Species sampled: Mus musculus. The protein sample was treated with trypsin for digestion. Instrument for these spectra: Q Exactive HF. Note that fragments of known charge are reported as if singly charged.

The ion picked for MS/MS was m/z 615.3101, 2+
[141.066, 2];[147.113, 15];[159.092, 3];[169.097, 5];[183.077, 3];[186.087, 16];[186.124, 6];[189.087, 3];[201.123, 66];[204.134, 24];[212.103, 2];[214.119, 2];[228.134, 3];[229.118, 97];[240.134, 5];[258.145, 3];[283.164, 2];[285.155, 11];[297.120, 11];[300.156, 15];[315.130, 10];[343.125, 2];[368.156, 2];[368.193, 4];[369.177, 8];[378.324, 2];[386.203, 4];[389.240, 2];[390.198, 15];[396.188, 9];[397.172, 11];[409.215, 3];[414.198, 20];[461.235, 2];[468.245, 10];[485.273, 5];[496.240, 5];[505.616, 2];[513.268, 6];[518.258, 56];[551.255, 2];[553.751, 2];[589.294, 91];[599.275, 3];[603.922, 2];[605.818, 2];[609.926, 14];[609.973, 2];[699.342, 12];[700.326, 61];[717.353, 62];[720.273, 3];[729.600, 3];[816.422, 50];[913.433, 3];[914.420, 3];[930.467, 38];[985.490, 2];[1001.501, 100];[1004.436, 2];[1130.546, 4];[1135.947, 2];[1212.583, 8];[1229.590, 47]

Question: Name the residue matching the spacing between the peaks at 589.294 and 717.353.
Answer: Between the peaks lies a gap of 128.059, matching glutamine (Q), for which the residue mass is 128.059.

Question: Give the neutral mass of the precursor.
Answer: Using (m/z − 1.00728) × 2, the mass is 1228.606 Da.

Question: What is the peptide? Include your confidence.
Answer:
* VEANVQAGAGEGK (prob. 0.99)

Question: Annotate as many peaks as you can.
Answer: y11 = 1001.501 | b2 = 229.118 | y7 = 589.294 | a2 = 201.123 | y8 = 717.353 | y8-NH3 = 700.326 | y6 = 518.258 | y9 = 816.422 | y10 = 930.467 | y2 = 204.134 | b4 = 414.198 | internal AN = 186.087 | y4 = 390.198 | y1 = 147.113 | b3 = 300.156 | y8-H2O = 699.342 | internal ANV = 285.155 | b4-NH3 = 397.172 | internal EAN-H2O = 297.120 | internal EAN = 315.130 | b4-H2O = 396.188 | y2-H2O = 186.124 | b5 = 513.268 | b5-NH3 = 496.240 | a5 = 485.273 | a4 = 386.203 | y12 = 1130.546 | internal VQ = 228.134 | y10-NH3 = 913.433 | y5 = 461.235 | internal NV = 214.119